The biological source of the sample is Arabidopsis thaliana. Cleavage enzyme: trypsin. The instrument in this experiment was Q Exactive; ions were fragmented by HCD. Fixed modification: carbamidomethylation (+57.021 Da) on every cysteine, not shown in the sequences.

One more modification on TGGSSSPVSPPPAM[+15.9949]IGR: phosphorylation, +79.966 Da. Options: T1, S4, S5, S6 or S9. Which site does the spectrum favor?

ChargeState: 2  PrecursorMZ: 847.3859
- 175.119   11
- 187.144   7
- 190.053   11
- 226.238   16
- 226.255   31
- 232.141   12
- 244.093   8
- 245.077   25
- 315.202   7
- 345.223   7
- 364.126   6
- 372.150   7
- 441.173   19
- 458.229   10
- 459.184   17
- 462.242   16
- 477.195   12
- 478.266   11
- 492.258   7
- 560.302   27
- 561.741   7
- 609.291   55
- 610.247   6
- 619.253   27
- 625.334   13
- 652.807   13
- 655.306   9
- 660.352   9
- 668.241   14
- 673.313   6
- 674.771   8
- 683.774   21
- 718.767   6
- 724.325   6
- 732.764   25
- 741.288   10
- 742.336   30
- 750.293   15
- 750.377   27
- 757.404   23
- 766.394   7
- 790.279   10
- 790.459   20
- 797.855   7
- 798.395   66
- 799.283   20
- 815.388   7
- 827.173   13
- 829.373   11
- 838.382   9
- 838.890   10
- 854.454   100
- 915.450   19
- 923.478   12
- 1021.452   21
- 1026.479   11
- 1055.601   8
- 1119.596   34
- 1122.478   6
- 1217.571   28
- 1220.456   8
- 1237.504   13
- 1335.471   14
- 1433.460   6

S9, not S6, is consistent with y11(2+) at 609.291, y9 at 1021.452 and y11 at 1217.571. The modification must be on S9, not on S5, to fit y11(2+) at 609.291, y9 at 1021.452 and y11 at 1217.571. Putting the modification on S9 matches y11(2+) at 609.291, y9 at 1021.452 and y11 at 1217.571; putting it on S4 does not. It sits on S9: TGGSSSPVS[+79.9663]PPPAM[+15.9949]IGR.

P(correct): 0.99
Peak identities: 175.119 y1; 232.141 y2; 345.223 y3; 364.126 PVS[+79.9663] internal; 372.150 b5-H2O; 459.184 b6-H2O; 462.242 y9-H3PO4(2+); 477.195 b6; 492.258 y4; 560.302 y11-H3PO4(2+); 609.291 y11(2+); 652.807 y12(2+); 655.306 b8-H2O; 660.352 y6; 673.313 b8; 742.336 b9-H3PO4; 757.404 y7; 790.459 y8-CH4SO; 798.395 parent-H3PO4(2+); 815.388 parent-CH4SO(2+); 838.382 parent-H2O(2+); 838.890 parent-H2O(2+) M+1; 854.454 y8; 923.478 y9-H3PO4; 1021.452 y9; 1119.596 y11-H3PO4; 1217.571 y11